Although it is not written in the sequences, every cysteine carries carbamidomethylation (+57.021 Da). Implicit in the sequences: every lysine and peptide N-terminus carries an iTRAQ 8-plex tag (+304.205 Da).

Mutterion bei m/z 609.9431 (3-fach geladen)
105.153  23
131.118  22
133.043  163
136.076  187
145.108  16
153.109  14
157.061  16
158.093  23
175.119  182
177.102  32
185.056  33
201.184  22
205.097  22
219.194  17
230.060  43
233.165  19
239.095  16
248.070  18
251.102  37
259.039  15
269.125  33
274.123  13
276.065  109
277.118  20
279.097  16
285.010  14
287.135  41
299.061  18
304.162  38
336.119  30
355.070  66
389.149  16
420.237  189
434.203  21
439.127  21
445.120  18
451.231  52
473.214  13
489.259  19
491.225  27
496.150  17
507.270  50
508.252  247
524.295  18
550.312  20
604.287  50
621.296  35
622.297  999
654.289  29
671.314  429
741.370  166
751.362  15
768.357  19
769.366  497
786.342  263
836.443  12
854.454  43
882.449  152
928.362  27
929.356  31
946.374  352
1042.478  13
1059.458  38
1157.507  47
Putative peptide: DSDFLCDYGFER
Confidence: secure
Runners-up: nothing close
Modifications: only the fixed ones
Precursor mass error: -0.7 ppm
Share of listed intensity explained: 89%
Bond coverage: 11 of 11
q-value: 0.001
Protein match: Sortilin-related VPS10 domain containing receptor 2 (Sorcs2, D3ZW09)
Location: 708-719
Precursor neutral mass: 1826.807 Da
Order not fixed by the main ion series: none
Annotated peaks:
y1	175.119
y2	304.162
y3	451.231
y4	508.252
y5	671.314
y6	786.342
y7	946.374
y8	1059.458
b1	420.237
b2	507.270
b3	622.297
b4	769.366
b5	882.449
b6	1042.478
b7	1157.507
y1-NH3	158.093
y2-NH3	287.135
y3-NH3	434.203
y4-NH3	491.225
y5-NH3	654.289
y7-H2O	928.362
y7-NH3	929.356
b2-H2O	489.259
b4-H2O	751.362
a4	741.370
a5	854.454
internal-GF-CO	177.102
internal-GF	205.097
internal-CD-CO	248.070
internal-DY-CO	251.102
internal-LC	274.123
internal-CD	276.065
internal-FE	277.118
internal-DY	279.097
internal-DYG	336.119
internal-LCD	389.149
internal-CDY	439.127
internal-CDYG	496.150
imm C(cam)	133.043
imm Y	136.076

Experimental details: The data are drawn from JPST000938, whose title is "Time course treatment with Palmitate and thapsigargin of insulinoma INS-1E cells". This sample is of Rattus rattus origin. Recorded for this sample: material: INS-1E insulinoma cells; strain: INS-1E. Enzyme used for proteolysis: trypsin. Instrument: LTQ Orbitrap Velos, HCD.